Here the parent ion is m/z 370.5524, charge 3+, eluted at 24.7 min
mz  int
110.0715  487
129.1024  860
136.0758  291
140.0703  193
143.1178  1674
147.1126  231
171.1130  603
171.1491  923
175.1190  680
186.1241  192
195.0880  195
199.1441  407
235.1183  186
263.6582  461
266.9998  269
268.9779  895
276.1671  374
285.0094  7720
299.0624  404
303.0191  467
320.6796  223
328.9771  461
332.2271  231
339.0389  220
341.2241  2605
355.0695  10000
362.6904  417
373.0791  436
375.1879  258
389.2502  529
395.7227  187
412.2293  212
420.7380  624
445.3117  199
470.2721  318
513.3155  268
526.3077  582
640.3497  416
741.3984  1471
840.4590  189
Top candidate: AVVVTNHITR [99%]
Modified residues: none; Molecular formula: C48H84N16O14; Theoretical neutral mass: 1108.6353 Da; Precursor mass error: +0.1 ppm; Intensity explained: 25%; Species: Homo sapiens; Order not fixed by the main ion series: A1-V2
Peak labels:
| m/z | ion |
|---|---|
| 175.1190 | y1 |
| 276.1671 | y2 |
| 389.2502 | y3 |
| 526.3077 | y4 |
| 263.6582 | y4 2+ |
| 640.3497 | y5 |
| 320.6796 | y5 2+ |
| 741.3984 | y6 |
| 840.4590 | y7 |
| 420.7380 | y7 2+ |
| 470.2721 | y8 2+ |
| 171.1130 | b2 |
| 186.1241 | y3-H2O 2+ |
| 362.6904 | y6-NH3 2+ |
| 412.2293 | y7-NH3 2+ |
| 143.1178 | a2 |
| 110.0715 | imm H |

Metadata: Organism of origin: Homo sapiens. Precursors were fragmented using HCD.